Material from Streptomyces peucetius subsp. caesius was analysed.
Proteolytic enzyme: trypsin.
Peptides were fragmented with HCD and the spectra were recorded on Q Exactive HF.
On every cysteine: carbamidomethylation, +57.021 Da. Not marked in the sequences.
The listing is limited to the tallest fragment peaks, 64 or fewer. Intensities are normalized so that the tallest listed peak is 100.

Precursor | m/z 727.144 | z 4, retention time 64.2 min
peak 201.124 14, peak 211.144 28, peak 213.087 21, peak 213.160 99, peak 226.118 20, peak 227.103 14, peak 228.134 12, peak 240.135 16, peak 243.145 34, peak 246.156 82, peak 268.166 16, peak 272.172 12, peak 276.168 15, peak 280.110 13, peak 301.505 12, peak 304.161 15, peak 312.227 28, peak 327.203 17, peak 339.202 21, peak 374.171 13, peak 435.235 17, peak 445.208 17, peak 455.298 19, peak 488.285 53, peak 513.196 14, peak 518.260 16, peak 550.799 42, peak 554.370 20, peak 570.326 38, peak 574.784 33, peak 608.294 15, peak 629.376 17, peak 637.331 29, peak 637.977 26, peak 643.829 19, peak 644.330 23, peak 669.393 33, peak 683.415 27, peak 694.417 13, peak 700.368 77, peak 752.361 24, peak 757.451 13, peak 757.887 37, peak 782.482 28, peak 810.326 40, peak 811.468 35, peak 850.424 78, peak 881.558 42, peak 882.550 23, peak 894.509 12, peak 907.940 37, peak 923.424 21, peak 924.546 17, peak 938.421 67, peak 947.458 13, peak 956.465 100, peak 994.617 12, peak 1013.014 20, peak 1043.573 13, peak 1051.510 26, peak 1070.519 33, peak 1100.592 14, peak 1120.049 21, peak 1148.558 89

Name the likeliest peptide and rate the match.
IVVLNKVDIPDGQDLADMIRPDLEAR
ID confidence: secure

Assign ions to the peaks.
- 211.144: internal IP
- 213.087: internal PD
- 213.160: b2
- 228.134: internal LN
- 243.145: internal NK
- 246.156: y2
- 312.227: b3
- 327.203: internal VLN
- 455.298: internal VLNK
- 488.285: y4
- 513.196: internal PDGQD
- 550.799: y9^2
- 637.977: y17^3
- 643.829: y11^2
- 644.330: y11^2 iso1
- 700.368: y6
- 757.887: y13^2
- 850.424: y15^2
- 881.558: b8
- 907.940: y16^2
- 947.458: y17-H2O^2
- 956.465: y17^2
- 994.617: b9
- 1013.014: y18^2
- 1070.519: y19^2
- 1100.592: y9
- 1120.049: y20^2

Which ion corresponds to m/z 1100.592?
It is y9 at m/z 1100.592: the last 9 residues (MIRPDLEAR), charge 1+.

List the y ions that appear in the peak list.
y2, y4, y6, y9, y11, y13, y15, y16, y17, y18, y19 and y20.